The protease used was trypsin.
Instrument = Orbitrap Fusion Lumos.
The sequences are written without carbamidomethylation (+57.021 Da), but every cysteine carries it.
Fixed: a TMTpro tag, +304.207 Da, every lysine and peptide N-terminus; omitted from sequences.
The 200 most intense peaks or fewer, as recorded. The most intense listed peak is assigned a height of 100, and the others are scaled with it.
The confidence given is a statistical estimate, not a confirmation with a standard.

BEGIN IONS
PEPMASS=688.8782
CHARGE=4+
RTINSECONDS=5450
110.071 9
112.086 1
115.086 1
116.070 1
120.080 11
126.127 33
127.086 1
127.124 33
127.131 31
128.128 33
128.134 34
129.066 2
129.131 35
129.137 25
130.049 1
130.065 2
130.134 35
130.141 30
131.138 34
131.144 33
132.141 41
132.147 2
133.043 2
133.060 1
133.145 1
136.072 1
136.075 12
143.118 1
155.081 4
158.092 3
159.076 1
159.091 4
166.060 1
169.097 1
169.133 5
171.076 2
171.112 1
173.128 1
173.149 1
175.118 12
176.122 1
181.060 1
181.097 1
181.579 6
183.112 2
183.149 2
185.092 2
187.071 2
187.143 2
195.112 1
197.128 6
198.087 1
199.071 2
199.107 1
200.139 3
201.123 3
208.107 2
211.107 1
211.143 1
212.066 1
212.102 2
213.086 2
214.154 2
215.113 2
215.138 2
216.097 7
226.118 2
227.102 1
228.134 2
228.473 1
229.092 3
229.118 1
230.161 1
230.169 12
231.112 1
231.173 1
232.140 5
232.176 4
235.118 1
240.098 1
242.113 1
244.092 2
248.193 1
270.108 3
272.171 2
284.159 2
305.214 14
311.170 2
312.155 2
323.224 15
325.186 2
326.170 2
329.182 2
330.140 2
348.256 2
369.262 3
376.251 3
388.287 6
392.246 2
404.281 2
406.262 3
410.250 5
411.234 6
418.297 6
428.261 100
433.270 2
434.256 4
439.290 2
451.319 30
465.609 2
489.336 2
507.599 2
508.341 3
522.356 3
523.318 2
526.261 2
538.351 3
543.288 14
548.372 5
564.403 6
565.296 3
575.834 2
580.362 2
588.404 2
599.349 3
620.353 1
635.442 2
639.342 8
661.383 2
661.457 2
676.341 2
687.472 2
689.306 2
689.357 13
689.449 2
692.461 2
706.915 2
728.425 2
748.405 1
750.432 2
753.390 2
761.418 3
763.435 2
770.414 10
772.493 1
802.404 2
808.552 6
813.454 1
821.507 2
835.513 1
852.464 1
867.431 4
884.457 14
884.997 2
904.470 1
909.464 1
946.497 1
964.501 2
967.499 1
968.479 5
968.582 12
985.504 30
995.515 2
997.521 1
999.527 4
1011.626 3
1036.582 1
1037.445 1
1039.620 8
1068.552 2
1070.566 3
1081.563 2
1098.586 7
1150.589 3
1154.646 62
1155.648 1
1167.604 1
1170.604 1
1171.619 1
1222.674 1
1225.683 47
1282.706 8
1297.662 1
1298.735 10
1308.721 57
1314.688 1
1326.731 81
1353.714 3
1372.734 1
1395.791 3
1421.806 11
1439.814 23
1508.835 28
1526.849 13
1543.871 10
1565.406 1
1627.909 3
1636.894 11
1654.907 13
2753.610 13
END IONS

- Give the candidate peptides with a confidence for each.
  * KACADATLSQITNNIDPVGR (almost certain, 99%)

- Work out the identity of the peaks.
  112.086: imm R-17 | 126.127: reporter | 127.124: reporter | 127.131: reporter | 128.128: reporter | 128.134: reporter | 129.131: reporter | 129.137: reporter | 130.134: reporter | 130.141: reporter | 131.138: reporter | 131.144: reporter | 132.141: reporter | 132.147: reporter | 133.043: imm C(cam) | 133.145: reporter | 158.092: y1-17 | 159.076: int(AD-28) | 169.133: int(PV-28) | 173.128: int(LS-28) | 175.118: y1 | 176.122: y1 M+1 | 183.112: int(LS-18) | 185.092: int(DP-28) | 187.071: int(AD) | 187.143: int(TL-28) | 197.128: int(PV) | 198.087: int(SQ-18) | 200.139: int(NI-28) | 201.123: int(LS) | 213.086: int(DP) | 215.113: y2-17 | 215.138: int(TL) | 216.097: int(SQ) | 228.134: int(NI) | 229.092: int(NN) | 229.118: int(ID) | 232.140: y2 | 305.214: cleaved tag | 311.170: int(LSQ-18) | 312.155: int(DPV) | 326.170: int(IDP) | 329.182: int(LSQ) | 330.140: int(TNN) | 369.262: b1(2+) | 410.250: y4-18 | 411.234: y4-17 | 428.261: y4 | 526.261: y5-17 | 543.288: y5 | 639.342: y6-17 | 753.390: y7-17 | 770.414: y7 | 808.552: b2 | 867.431: y8-17 | 884.457: y8 | 967.499: y9-18 | 968.479: y9-17 | 968.582: b3 | 985.504: y9 | 1011.626: a4 | 1039.620: b4 | 1081.563: y10-17 | 1098.586: y10 | 1154.646: b5 | 1155.648: b5 M+1 | 1225.683: b6 | 1298.735: a7 | 1308.721: b7-18 | 1326.731: b7 | 1421.806: b8-18 | 1439.814: b8 | 1508.835: b9-18 | 1526.849: b9 | 1636.894: b10-18 | 1654.907: b10

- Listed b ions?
  b1, b2, b3, b4, b5, b6, b7, b8, b9 and b10.

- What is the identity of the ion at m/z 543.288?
  m/z 543.288 is identified as y5, representing the last 5 residues (DPVGR), charge 1+.

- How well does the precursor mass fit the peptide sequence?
  Taking 688.8781 as the calculated m/z, the error equals +0.1 ppm.